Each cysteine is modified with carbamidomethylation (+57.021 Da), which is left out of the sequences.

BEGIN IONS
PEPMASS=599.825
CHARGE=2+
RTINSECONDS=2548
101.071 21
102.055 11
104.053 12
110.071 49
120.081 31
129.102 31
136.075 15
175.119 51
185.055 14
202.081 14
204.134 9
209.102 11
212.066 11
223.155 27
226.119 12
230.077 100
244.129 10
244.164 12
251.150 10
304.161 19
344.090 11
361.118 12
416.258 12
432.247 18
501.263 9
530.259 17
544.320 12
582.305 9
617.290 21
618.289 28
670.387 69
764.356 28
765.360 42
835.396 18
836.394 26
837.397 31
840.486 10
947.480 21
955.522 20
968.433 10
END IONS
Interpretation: N(deam)KDGIPAVVER - firm, 98%
Mods: deamidation on N1; Calculated monoisotopic mass: 1197.6354 Da; Cleavages seen: 5 of 10; Stretches of unproven order: N1-K2, G4-I5, P6-V9
Ions assigned: y6 (670.387), y1 (175.119), y9 (955.522), y2 (304.161), b2-H2O (226.119), immonium E (102.055), b2 (244.129), y8 (840.486)

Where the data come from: Digestion: trypsin. The spectra come from Q Exactive HF, and fragmentation was by HCD.